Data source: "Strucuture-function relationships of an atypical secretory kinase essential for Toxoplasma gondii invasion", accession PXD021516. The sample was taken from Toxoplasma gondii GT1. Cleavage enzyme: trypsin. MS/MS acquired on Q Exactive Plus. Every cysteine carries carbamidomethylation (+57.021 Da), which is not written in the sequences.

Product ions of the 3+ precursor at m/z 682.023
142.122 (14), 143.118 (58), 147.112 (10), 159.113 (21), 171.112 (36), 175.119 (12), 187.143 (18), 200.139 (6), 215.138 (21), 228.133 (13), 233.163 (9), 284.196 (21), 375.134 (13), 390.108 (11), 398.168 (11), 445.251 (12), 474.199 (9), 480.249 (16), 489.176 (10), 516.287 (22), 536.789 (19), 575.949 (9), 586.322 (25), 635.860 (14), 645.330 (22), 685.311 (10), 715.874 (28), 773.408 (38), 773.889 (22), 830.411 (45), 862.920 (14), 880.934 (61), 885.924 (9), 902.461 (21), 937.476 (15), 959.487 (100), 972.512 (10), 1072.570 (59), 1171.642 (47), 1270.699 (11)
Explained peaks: 175.12 = y1; 445.25 = y4; 516.29 = y5; 645.33 = y6; 902.46 = y8; 959.49 = y9; 480.25 = y9^2+; 1072.57 = y10; 536.79 = y10^2+; 1171.64 = y11; 586.32 = y11^2+; 1270.70 = y12; 635.86 = y12^2+; 715.87 = y13^2+; 830.41 = y15^2+; 880.93 = y16^2+; 937.48 = y17^2+; 171.11 = b2; 284.20 = b3; 862.92 = b17-NH3^2+; 143.12 = a2; 187.14 = int. LT-CO; 215.14 = int. LT; 375.13 = int. DCV; 390.11 = int. NDC; 474.20 = int. DCVV; 489.18 = int. NDCV
Best candidate: GLLTNDCVVIGEKEAAAQR
Estimated probability: 0.99
Not ruled out: none in contention
PTMs: only the fixed ones
Monoisotopic mass: 2043.0419 Da
Intensity explained: 80%
Bonds covered: 13 of 18
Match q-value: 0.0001
Order taken from the database: G1-L2, N5-D6, E12-K13, A16-Q18